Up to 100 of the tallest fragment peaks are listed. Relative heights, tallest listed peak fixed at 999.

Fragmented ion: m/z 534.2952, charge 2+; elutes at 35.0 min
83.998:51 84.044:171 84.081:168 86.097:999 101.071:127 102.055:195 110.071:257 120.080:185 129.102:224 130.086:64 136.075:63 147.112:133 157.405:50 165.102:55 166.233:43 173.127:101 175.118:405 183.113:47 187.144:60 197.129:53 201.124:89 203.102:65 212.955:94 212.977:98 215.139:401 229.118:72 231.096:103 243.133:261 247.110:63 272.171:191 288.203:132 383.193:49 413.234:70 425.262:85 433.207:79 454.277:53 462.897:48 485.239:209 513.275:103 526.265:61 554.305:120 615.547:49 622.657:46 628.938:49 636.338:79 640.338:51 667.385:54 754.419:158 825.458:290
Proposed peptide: LEASIEHLR - 0.99
Modifications: none; Calculated monoisotopic mass: 1066.5771 Da; Mass error: -1.2 ppm; Matched intensity: 58%; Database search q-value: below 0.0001; Protein match: IQ motif containing GTPase activating protein 2 (IQGAP2, A0AAA9TLU6); Protein's organism: Bos taurus; Observed mass: 1066.576 Da; Residues the ladder does not order: L1-E2
Fragment matches: 175.118 y1 +R | 288.203 y2 +L | 425.262 y3 +H | 554.305 y4 +E | 667.385 y5 +I | 754.419 y6 +S | 825.458 y7 +A | 413.234 y7++ | 243.133 b2 +LE | 383.193 b4-H2O | 215.139 a2 | 173.127 int. SI-CO | 183.113 int. SI-H2O | 201.124 int. SI | 84.044 imm E-H2O | 86.097 imm L/I | 102.055 imm E | 110.071 imm H

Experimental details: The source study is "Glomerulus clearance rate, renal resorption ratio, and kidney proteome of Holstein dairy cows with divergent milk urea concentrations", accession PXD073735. Sampled organism(s): Bos taurus. Experimental condition: strain: German Holstein; material: kidney cortex and medulla; medium: total mixed ration, 15% crude protein. Digestion of the proteins employed trypsin. Spectra were acquired on Q Exactive HF.